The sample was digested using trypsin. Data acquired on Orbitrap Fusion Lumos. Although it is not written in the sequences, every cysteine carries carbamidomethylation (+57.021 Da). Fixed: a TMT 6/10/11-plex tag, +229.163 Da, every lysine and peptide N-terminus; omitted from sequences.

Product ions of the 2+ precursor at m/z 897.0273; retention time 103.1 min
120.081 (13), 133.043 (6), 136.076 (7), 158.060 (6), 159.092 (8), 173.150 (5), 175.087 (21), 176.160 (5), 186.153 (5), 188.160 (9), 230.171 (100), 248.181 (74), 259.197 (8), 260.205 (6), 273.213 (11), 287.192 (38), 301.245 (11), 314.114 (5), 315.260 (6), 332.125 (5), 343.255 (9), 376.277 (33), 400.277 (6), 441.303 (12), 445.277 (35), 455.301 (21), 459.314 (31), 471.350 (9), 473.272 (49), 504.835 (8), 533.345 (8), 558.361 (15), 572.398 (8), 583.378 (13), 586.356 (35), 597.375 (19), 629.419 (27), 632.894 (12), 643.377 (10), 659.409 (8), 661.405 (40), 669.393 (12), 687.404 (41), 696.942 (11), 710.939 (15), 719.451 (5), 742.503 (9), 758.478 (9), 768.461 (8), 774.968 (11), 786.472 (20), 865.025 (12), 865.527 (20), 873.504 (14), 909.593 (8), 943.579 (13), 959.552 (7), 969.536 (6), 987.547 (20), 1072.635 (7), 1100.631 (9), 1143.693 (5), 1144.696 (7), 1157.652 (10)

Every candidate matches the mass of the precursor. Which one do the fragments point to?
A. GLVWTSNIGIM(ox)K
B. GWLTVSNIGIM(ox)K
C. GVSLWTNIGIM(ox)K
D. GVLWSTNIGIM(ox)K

Answer: B
Matched b and y fragment ions: 8 for A, 10 for B, 6 for C and 6 for D.

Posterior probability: 99%
Interpreted peaks: 230.171 [intact tag] | 473.272 [b2] | 687.404 [b4] | 287.192 [b1] | 445.277 [a2] | 586.356 [b3] | 376.277 [y1] | 459.314 [y2-CH4SO] | 629.419 [y4-CH4SO] | 987.547 [b7] | 865.527 [parent-CH4SO²⁺ iso1] | 786.472 [b5] | 558.361 [a3] | 873.504 [b6] | 943.579 [y7-CH4SO] | 865.025 [parent-CH4SO²⁺] | 669.393 [b4-H2O] | 1157.652 [b9] | 758.478 [a5] | 1100.631 [b8] | 742.503 [y5-CH4SO] | 259.197 [a1] | 659.409 [a4] | 768.461 [b5-H2O] | 572.398 [y3-CH4SO] | 159.092 [imm. W] | 1072.635 [a8] | 959.552 [a7] | 1144.696 [y9-CH4SO iso1] | 969.536 [b7-H2O] | 1143.693 [y9-CH4SO]